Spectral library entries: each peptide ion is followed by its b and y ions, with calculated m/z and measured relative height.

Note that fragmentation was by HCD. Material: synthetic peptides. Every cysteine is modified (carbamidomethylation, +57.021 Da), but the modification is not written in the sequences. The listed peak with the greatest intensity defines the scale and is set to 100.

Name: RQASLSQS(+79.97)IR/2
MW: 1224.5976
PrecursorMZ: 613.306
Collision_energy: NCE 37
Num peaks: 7
175.119 100 y1
285.167 5 b2
288.203 73 y2
356.204 11 b3
443.236 15 b4
643.352 44 b6
771.411 30 b7

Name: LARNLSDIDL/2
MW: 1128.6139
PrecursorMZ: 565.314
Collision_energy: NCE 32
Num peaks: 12
132.102 12 y1
185.128 1 b2
247.129 20 y2
341.230 2 b3
385.711 8 b7++
455.272 3 b4
568.357 4 b5
655.389 7 b6
770.416 100 b7
883.500 15 b8
998.527 25 b9
1016.537 1 y9

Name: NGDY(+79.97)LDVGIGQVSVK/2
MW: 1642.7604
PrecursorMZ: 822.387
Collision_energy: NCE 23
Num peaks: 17
147.113 5 y1
287.099 5 b3
333.213 23 y3
530.128 20 b4
617.362 47 y6
643.212 14 b5
730.446 6 y7
758.239 22 b6
765.366 4 y14++
787.467 100 y8
857.308 24 b7
886.536 26 y9
914.329 5 b8
1001.563 38 y10
1027.413 12 b9
1114.647 18 y11
1357.676 5 y12

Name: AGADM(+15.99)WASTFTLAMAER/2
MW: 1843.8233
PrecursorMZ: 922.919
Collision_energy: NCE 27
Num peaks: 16
175.119 20 y1
200.103 3 b3
315.130 5 b4
375.199 19 y3
462.165 14 b5
506.239 16 y4
577.276 30 y5
648.245 20 b6
690.360 6 y6
719.282 16 b7
791.408 30 y7
938.476 30 y8
1039.524 34 y9
1126.556 100 y10
1197.593 82 y11
1383.673 45 y12

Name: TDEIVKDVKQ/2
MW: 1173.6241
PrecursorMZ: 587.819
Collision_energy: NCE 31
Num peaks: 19
147.076 100 y1
217.082 60 b2
275.171 31 y2
346.124 88 b3
374.240 40 y3
415.261 7 y7++
459.209 38 b4
479.782 53 y8++
489.267 14 y4
537.295 21 y9++
558.277 23 b5
617.362 47 y5
686.372 5 b6
716.430 51 y6
801.399 63 b7
829.514 25 y7
900.467 46 b8
958.557 18 y8
1028.562 22 b9

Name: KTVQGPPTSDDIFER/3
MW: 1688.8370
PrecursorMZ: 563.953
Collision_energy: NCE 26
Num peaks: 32
175.119 11 y1
226.119 3 y3++
229.142 1 b4++
230.150 6 b2
257.653 5 b5++
282.661 4 y4++
304.162 13 y2
306.179 18 b6++
329.218 11 b3
354.706 11 b7++
405.229 10 b8++
441.204 5 y7++
451.230 100 y3
457.277 28 b4
506.259 1 b10++
514.298 66 b5
540.254 13 y9++
563.772 18 b11++
564.314 71 y4
588.780 25 y10++
611.351 23 b6
617.291 13 y11++
679.341 46 y5
730.854 1 y13++
794.368 42 y6
809.452 20 b8
881.400 65 y7
896.484 5 b9
982.448 27 y8
1011.511 3 b10
1079.500 39 y9
1126.537 20 b11